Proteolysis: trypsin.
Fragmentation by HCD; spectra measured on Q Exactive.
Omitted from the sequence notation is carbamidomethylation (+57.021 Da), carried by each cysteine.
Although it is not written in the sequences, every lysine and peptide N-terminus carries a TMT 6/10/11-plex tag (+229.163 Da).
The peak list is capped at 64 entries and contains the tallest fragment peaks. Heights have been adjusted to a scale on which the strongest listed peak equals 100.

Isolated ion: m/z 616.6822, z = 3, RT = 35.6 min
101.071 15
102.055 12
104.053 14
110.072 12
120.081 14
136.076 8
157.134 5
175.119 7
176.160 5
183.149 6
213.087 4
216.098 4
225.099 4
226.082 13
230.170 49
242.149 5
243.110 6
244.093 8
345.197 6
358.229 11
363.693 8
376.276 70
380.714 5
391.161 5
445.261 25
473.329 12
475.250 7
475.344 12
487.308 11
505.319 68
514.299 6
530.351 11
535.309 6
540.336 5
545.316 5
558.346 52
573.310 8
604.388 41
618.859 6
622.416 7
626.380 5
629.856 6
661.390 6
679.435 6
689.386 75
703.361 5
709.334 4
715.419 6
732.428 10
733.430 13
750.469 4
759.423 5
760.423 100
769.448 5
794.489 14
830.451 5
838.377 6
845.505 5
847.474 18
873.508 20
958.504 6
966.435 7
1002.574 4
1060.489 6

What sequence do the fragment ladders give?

The precursor m/z of 616.6822 at charge 3+ translates to a neutral mass of 1847.025 Da.

Starting from water plus a proton (19.018), the y series reads from the C-terminus:
y1 376.276: +357.258 = K(+229.16)
y2 505.319: +129.043 = E
y3 604.388: +99.069 = V
y4 733.430: +129.042 = E
y5 847.474: +114.044 = N
The gap from the last y ion to the whole peptide (MH+) is 1000.56, which corresponds to unidentified residues

b series read N-terminus first; origin at a proton (1.007):
b1 358.229: +357.222 = Q with the terminal +229.16
b2 445.261: +87.032 = S
b3 558.346: +113.085 = L/I
b4 689.386: +131.040 = M
b5 760.423: +71.037 = A
b6 873.508: +113.085 = L/I

b 873.508 plus y 847.474 differs from the neutral mass plus two protons by 128.06 = Q

QSIMAIQNEVEK, calculated mass 1847.023 Da, is the peptide that was matched. Caveat: nothing in these steps tells L from I.

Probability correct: 0.99
Peak assignments: {"101.071": "immonium Q", "102.055": "immonium E", "104.053": "immonium M", "216.098": "internal-NE-28", "226.082": "internal-NE-18", "230.170": "intact tag", "242.149": "internal-IQ", "243.110": "internal-QN", "244.093": "internal-NE", "358.229": "b(1)", "376.276": "y(1)", "445.261": "b(2)", "487.308": "y(2)-18", "505.319": "y(2)", "530.351": "a(3)", "540.336": "b(3)-18", "558.346": "b(3)", "604.388": "y(3)", "661.390": "a(4)", "689.386": "b(4)", "715.419": "y(4)-18", "732.428": "a(5)", "733.430": "y(4)", "760.423": "b(5)", "830.451": "y(5)-17", "847.474": "y(5)", "873.508": "b(6)", "958.504": "y(6)-17"}